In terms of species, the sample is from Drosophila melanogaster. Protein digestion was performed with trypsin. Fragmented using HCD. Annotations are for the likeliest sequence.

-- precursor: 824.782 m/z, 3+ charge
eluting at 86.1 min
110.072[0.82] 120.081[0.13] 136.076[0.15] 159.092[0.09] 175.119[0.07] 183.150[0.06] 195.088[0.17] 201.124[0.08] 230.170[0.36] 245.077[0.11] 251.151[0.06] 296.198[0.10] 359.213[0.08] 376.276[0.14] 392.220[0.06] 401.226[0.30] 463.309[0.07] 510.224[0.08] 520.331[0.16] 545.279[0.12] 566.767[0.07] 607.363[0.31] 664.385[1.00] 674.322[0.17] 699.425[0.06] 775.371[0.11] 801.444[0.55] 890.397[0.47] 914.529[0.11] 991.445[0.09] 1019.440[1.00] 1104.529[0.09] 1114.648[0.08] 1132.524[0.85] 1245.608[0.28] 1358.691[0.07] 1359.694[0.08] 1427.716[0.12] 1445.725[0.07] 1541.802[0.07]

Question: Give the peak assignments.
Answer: 376.276 (y1), 463.309 (y2), 520.331 (y3), 607.363 (y4), 664.385 (y5), 801.444 (y6), 401.226 (y6^2), 914.529 (y7), 1114.648 (y9), 359.213 (b1), 545.279 (b3), 674.322 (b4), 775.371 (b5), 890.397 (b6), 1019.440 (b7), 1132.524 (b8), 1245.608 (b9), 1358.691 (b10), 1445.725 (b11), 392.220 (y6-H2O^2), 1427.716 (b11-H2O), 991.445 (a7), 1104.529 (a8), 195.088 (int HG), 201.124 (int LS), 245.077 (int DE), 251.151 (int IH), 110.072 (immonium H), 230.170 (whole tag), 1359.694 (b10 iso1)

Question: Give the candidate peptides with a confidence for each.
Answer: [+229.1629]-EGEETDELILSLIHGSGSK[+229.1629] - 0.99

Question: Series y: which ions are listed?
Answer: y1, y2, y3, y4, y5, y6, y7 and y9.